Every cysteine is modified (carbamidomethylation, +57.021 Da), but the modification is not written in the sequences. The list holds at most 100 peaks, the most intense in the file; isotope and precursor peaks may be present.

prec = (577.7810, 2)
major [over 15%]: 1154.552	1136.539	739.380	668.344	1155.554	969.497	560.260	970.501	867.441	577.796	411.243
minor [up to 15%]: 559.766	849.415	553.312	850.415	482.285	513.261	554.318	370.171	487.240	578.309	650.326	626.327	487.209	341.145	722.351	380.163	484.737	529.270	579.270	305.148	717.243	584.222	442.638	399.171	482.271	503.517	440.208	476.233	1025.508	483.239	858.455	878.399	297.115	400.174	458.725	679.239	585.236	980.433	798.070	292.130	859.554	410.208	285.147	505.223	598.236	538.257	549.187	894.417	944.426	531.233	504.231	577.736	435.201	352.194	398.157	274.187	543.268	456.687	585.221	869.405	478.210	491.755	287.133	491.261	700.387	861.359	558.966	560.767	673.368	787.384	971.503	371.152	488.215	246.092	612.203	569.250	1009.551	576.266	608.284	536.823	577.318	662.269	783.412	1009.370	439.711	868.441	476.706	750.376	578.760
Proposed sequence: EGTQADAAHVR
Match confidence: 99%
Alternative assignments: none
Formula: C46H75N17O18 | Theoretical neutral mass: 1153.5476 Da | Matched intensity: 47% | Bonds covered: 10 of 10 | From protein: DUF7088 domain-containing protein (Amuc_0005, B2UL63) | Neutral mass: 1153.547 Da | Termini: one end was not made by the enzyme | Order taken from the database: none
Assigned peaks:
y2	274.187
int. GTQ	287.133
y3	411.243
y9-NH3²⁺	476.233
y4	482.285
y9²⁺	484.737
b5	487.209
b5+i	488.215
y10²⁺	513.261
y5	553.312
y5+i	554.318
b6-H2O	584.222
b6-H2O+i	585.221
y6-H2O	650.326
y6	668.344
y7-NH3	722.351
y7	739.380
y8-H2O	849.415
y8-H2O+i	850.415
y8	867.441
y8+i	868.441
b10	980.433
y10	1025.508
p	1154.552
p+i	1155.554

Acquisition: Sample from Akkermansia muciniphila ATCC BAA-835. The sample: strain: ATCC BAA-835; treatment: monoculture; medium: BHI base medium; material: cell pellet; time: 24 h. The digesting enzyme was trypsin. The experiment used timsTOF Pro as its mass spectrometer.